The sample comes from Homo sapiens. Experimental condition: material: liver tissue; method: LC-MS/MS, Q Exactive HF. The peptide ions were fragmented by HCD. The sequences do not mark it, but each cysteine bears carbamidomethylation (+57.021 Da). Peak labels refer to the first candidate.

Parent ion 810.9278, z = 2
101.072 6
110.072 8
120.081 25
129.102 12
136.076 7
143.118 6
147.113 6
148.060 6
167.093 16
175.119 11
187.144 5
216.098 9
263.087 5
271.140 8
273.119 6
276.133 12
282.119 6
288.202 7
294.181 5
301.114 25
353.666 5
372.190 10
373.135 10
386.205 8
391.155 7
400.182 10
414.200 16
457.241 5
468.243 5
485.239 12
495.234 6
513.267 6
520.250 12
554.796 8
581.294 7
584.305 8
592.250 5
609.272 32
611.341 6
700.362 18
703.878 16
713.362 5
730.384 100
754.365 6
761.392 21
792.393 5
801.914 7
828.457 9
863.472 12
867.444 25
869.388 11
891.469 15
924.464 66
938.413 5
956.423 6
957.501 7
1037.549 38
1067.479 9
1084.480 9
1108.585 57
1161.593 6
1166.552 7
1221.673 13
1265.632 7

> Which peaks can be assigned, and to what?
imm H 110.072, y1 175.119, int(N[Deamidated]GGA) 301.114, a5 372.190, b5 400.182, b6 513.267, y6 520.250, y12^2+ 554.796, b7 584.305, y13^2+ 611.341, y16^2+ 703.878, y8-NH3 713.362, y8 730.384, y17^2+ 761.392, p-H2O^2+ 801.914, a10 863.472, y9 867.444, b10 891.469, y10 924.464, y11 1037.549, y12 1108.585, y13 1221.673

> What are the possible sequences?
#1 VN[Deamidated]GGAIALGHPLGGSGSR, 0.99